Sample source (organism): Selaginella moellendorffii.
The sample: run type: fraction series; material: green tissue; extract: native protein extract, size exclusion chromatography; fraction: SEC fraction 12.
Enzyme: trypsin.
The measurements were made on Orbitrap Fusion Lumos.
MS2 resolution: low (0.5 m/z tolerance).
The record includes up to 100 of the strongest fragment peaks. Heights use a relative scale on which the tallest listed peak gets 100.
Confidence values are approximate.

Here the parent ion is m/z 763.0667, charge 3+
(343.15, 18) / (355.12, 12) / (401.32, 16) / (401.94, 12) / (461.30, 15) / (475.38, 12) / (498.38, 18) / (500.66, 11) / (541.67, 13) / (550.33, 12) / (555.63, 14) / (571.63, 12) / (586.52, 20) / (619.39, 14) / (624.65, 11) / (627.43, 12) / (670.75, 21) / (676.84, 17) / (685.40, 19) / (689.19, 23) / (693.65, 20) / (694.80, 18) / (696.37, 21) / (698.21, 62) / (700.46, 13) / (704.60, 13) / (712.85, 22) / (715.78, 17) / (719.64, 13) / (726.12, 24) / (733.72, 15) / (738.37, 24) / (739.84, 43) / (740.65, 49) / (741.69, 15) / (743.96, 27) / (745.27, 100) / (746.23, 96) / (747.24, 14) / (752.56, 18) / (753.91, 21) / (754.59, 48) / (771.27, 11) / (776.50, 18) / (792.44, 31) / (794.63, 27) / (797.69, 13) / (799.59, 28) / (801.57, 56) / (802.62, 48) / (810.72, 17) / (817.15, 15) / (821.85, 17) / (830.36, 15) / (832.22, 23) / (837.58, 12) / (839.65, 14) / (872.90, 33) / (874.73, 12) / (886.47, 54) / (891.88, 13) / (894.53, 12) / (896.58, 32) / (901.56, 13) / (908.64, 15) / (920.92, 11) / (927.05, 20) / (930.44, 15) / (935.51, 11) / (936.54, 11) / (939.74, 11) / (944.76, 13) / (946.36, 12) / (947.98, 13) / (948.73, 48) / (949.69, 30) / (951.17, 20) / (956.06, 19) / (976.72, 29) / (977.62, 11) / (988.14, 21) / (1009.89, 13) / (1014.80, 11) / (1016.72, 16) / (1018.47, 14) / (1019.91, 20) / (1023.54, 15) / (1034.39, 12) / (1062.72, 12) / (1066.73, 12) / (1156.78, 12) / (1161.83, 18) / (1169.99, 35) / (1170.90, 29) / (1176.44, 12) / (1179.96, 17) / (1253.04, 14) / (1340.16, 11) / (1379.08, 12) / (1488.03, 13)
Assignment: ALEDSLAVLEQVAFPIDVSDR
Confidence: 0.99
PTMs: none
Calculated mass: 2286.1743 Da
Share of listed intensity explained: 25%
Backbone bonds with an ion: 9 of 20
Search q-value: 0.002
Order taken from the database: A1-D4, L9-Q11, V12-A13, I16-R21
Assignments: 745.27 y13(2+) | 801.57 y7 | 886.47 y16(2+) | 948.73 y8 | 1169.99 b11 | 792.44 b15(2+) | 949.69 y8 isotope | 1170.90 b11 isotope | 799.59 b8 | 794.63 y14(2+) | 670.75 b13(2+) | 498.38 b5-H2O | 830.36 y15(2+) | 930.44 y17(2+) | 704.60 y6 | 700.46 b7